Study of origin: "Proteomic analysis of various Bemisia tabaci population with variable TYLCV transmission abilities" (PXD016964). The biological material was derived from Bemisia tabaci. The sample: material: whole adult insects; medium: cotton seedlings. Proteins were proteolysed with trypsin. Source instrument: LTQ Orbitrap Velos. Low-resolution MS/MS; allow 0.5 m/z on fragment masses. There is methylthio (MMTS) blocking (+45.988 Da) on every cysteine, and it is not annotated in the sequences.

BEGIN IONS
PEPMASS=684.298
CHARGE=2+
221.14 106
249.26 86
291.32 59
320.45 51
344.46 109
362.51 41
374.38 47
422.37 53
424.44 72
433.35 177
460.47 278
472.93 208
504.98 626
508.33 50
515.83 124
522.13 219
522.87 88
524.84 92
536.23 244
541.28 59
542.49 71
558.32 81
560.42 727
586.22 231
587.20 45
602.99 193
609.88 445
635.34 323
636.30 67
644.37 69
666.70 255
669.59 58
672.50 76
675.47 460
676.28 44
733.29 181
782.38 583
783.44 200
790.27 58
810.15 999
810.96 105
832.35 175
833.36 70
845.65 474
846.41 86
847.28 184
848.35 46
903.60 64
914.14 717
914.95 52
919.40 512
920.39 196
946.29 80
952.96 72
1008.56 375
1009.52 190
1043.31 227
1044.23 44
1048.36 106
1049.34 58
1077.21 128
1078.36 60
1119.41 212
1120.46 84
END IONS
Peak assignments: {"y3 +SGK": 291.32, "y4 +M": 422.37, "y5 +N": 536.23, "y6 +V": 635.34, "y7 +F": 782.38, "y8 +H": 919.40, "y8^2": 460.47, "y9 +E": 1048.36, "y9^2": 524.84, "y10 +A": 1119.41, "y10^2": 560.42, "y11^2 +V": 609.88, "b5": 586.22, "b6 +F": 733.29, "b7 +V": 832.35, "b8 +N": 946.29, "y9-18^2": 515.83, "a2": 221.14, "prec-18^2": 675.47, "b5+i": 587.20, "y6+i": 636.30, "y7+i": 783.44, "b7+i": 833.36, "y8+i": 920.39, "y9+i": 1049.34, "y10+i": 1120.46}
Candidates, best first:
1. CVAEHFVNMSGK, near certain
Mods: only the fixed ones
Theoretical neutral mass: 1366.5832 Da
Organism: Bemisia tabaci
Measured neutral mass: 1366.581 Da
Residues the ladder does not order: S10-K12